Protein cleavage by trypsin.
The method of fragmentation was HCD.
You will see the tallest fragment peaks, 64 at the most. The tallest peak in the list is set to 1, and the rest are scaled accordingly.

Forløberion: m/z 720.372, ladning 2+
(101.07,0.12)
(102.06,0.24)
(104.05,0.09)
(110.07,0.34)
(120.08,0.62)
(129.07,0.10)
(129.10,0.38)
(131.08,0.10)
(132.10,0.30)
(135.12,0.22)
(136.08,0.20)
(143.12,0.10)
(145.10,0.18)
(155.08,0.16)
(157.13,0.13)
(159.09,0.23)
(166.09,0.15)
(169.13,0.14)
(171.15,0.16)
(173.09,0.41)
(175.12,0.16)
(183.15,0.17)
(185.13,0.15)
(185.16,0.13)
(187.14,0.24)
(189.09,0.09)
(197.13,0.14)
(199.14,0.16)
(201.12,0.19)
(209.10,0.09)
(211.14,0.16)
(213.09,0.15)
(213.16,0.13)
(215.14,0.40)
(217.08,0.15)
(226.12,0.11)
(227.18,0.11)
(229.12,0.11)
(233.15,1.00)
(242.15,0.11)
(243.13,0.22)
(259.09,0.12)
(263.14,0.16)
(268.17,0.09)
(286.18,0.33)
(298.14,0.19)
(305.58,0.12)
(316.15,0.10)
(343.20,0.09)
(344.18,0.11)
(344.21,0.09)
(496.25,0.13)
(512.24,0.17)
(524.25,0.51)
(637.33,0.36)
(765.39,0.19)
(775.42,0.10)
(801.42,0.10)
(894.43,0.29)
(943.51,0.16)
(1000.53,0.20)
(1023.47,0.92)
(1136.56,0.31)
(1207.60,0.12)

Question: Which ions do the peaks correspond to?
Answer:
immonium Q 101.07
immonium E 102.06
immonium H 110.07
y1 132.10
internal AT-CO 145.10
internal AT-H2O 155.08
internal LA-CO 157.13
internal AT 173.09
internal LA 185.13
a2 189.09
internal TV 201.12
internal AH 209.10
y2-H2O 215.14
b2 217.08
y2 233.15
internal IQ 242.15
internal EL 243.13
internal EE 259.09
y3-H2O 286.18
b3-H2O 298.14
b3 316.15
a5 496.25
b9 2+ 512.24
b5 524.25
b6 637.33
b7 765.39
b8 894.43
b9 1023.47
b10 1136.56
b11 1207.60

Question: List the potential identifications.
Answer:
1. DTVAHIQEELATL, 99%

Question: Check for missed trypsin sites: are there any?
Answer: Zero.

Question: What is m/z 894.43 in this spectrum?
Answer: The signal at m/z 894.43 corresponds to b8, namely the first 8 residues (DTVAHIQE), charge 1+.

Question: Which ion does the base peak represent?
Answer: mz=233.15; ion=y2; description=the last 2 residues (TL), charge 1+

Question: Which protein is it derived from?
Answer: SUN domain-containing protein 2 (Sun2, Q8BJS4), residues 364 to 376; it is shared, with other genes numbering 1.